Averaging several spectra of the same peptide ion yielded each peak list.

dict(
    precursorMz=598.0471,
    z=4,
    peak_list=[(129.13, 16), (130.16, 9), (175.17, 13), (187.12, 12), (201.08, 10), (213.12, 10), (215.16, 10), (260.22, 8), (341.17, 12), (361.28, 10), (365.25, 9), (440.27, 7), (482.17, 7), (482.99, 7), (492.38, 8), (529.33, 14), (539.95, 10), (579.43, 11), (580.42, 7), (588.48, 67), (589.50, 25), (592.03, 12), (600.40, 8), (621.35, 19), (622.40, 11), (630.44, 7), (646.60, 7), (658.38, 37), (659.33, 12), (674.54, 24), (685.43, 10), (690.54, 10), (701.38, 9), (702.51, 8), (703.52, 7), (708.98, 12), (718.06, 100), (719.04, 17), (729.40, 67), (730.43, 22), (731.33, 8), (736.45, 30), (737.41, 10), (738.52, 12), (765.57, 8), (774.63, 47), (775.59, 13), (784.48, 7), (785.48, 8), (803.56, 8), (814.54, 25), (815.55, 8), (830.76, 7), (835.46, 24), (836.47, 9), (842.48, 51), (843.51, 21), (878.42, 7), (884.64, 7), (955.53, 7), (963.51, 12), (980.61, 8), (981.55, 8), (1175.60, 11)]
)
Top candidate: RDGTVEALLSGDPDKVDEMVSR
How sure: firm, 99%
Alternative assignments: none found
Elemental formula: C98H165N29O38S
Assigned peaks:
- a1, 129.13
- y1, 175.17
- y3, 361.28
- b7^2+, 365.25
- y4, 492.38
- b5, 529.33
- y9^2+, 539.95
- y10^2+, 588.48
- y5, 621.35
- a6, 630.44
- b6, 658.38
- b6 isotope, 659.33
- y12^2+, 674.54
- y13-18^2+, 708.98
- y13^2+, 718.06
- b7, 729.40
- b7 isotope, 730.43
- y6, 736.45
- y6 isotope, 737.41
- y14-18^2+, 765.57
- y14^2+, 774.63
- a8, 814.54
- y7, 835.46
- y7 isotope, 836.47
- b8, 842.48
- b8 isotope, 843.51
- b9, 955.53
- y8, 963.51
- y18^2+, 980.61
- y10, 1175.60

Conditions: The origin of the sample is Zea mays. Which fragmentation method? HCD. Fragment tolerance: 0.5 m/z.